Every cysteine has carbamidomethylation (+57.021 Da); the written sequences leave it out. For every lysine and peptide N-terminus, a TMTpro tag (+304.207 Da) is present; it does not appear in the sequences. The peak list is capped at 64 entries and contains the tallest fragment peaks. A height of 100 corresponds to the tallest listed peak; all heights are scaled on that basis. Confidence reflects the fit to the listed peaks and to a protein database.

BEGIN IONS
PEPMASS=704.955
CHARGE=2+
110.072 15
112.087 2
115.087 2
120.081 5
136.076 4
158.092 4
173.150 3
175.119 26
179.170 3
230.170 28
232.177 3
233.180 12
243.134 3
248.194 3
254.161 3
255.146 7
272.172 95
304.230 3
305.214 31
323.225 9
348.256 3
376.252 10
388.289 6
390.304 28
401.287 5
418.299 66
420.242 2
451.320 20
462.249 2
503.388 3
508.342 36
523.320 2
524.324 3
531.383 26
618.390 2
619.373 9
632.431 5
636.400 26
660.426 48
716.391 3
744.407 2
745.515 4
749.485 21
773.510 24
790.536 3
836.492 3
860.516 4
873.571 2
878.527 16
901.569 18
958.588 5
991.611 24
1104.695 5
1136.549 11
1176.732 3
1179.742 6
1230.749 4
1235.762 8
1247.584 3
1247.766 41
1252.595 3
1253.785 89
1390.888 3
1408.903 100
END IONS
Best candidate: LLELQGK
Match probability: 0.55
Other possibilities: LLELGQK (0.15)
Interpreted peaks (first sequence): 305.214 -> cleaved tag; 390.304 -> a1; 418.299 -> b1; 451.320 -> y1; 503.388 -> a2; 508.342 -> y2; 531.383 -> b2; 618.390 -> y3-H2O; 619.373 -> y3-NH3; 632.431 -> a3; 636.400 -> y3; 660.426 -> b3; 745.515 -> a4; 749.485 -> y4; 773.510 -> b4; 860.516 -> y5-H2O; 873.571 -> a5; 878.527 -> y5; 901.569 -> b5; 958.588 -> b6; 991.611 -> y6; 1408.903 -> precursor

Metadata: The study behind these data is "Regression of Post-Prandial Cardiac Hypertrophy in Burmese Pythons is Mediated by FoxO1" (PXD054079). The sample derives from Python bivittatus. The sample: material: heart ventricle tissue; mixed: pooled feeding timepoints (TMT multiplex). Digestion: trypsin. Analysis was carried out on Q Exactive HF-X. The software merged each recognised isotope cluster into one peak at charge 1.